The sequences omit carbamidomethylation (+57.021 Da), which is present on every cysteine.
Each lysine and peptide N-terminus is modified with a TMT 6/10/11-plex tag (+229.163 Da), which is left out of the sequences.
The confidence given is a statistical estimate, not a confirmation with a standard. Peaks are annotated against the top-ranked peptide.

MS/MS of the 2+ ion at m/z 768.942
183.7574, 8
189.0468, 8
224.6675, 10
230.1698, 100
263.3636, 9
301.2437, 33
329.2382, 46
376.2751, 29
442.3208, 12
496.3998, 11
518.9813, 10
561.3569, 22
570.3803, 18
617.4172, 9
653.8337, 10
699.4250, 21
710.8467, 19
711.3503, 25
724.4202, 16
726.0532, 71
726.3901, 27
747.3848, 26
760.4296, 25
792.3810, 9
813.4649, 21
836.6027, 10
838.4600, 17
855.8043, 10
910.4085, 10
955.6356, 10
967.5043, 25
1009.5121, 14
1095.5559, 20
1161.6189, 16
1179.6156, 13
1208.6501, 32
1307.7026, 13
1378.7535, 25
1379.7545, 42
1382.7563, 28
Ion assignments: 376.2751: y1 +K | 561.3569: y3 +GQ | 724.4202: y4 +Y | 838.4600: y5 +N | 967.5043: y6 +E | 1095.5559: y7 +Q | 1208.6501: y8 +L | 329.2382: b1 +V | 442.3208: b2 +L | 570.3803: b3 +Q | 699.4250: b4 +E | 813.4649: b5 +N | 1161.6189: b8 +YGQ | 301.2437: a1 | 760.4296: parent-17^2 | 230.1698: whole tag
ID: VLQENYGQK (0.99)
Modified residues: only the fixed ones
Intensity explained: 51%
Cleavages seen: 7 of 8
Protein's organism: Felis catus
Order not fixed by the main ion series: G7-Q8

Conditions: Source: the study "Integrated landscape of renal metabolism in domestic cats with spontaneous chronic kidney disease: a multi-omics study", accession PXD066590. Sample source (organism): Felis catus. Sample conditions: material: kidney medulla. The peptides result from digestion with trypsin. Instrument: Orbitrap Fusion Lumos.